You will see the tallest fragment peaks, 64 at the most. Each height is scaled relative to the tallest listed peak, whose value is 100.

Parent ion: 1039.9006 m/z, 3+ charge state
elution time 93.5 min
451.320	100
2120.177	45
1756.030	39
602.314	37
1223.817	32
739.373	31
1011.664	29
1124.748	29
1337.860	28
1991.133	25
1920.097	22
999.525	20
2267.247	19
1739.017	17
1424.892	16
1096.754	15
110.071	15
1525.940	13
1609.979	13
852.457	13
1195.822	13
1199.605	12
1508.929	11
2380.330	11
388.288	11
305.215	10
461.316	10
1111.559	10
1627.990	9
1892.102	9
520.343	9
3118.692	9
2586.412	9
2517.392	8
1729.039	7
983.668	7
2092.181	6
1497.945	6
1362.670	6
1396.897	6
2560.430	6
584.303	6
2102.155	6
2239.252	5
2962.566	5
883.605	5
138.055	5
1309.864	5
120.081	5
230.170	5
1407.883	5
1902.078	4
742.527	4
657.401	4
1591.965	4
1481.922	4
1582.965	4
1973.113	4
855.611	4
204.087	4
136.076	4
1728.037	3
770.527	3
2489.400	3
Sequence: [+304.2071]-RPLVLQLVNSTTEYAEFLHC[+47.9847]K[+304.2071] - 90%
Modifications: a TMTpro tag on the N-terminus, trioxidation on C20 and a TMTpro tag on K21 | Elemental formula: C127[13C]14H227N31[15N]4O41S | Monoisotopic mass: 3116.6826 Da | Precursor mass error: -0.8 ppm | Bond coverage: 16 of 20 | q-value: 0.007 | From protein: Dynamin-1 (Dnm1, P21575) | Species: Rattus norvegicus
Fragment ions: 110.071 = immonium H, 120.081 = immonium F, 136.076 = immonium Y, 305.215 = whole tag, 451.320 = y1, 461.316 = b1, 584.303 = y2-H2O, 602.314 = y2, 739.373 = y3, 742.527 = a4, 770.527 = b4, 852.457 = y4, 855.611 = a5, 883.605 = b5, 983.668 = a6, 999.525 = y5, 1011.664 = b6, 1096.754 = a7, 1124.748 = b7, 1195.822 = a8, 1199.605 = y7, 1223.817 = b8, 1309.864 = a9, 1337.860 = b9, 1362.670 = y8, 1396.897 = a10, 1424.892 = b10, 1497.945 = a11, 1525.940 = b11, 1728.037 = a13, 1729.039 = a13 iso1, 1739.017 = b13-NH3, 1756.030 = b13, 1902.078 = b14-NH3, 1973.113 = b15-NH3, 2102.155 = b16-NH3

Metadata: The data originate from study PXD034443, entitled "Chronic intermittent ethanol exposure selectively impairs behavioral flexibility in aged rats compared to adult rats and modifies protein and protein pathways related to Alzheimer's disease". The sample is from Rattus norvegicus. Conditions of this sample: material: hippocampus; time: young adult (8 weeks old at start); tmt mix: ethanol gavage and water gavage rats; fraction: 14. Proteins were proteolysed with trypsin. MS instrument: Q Exactive HF.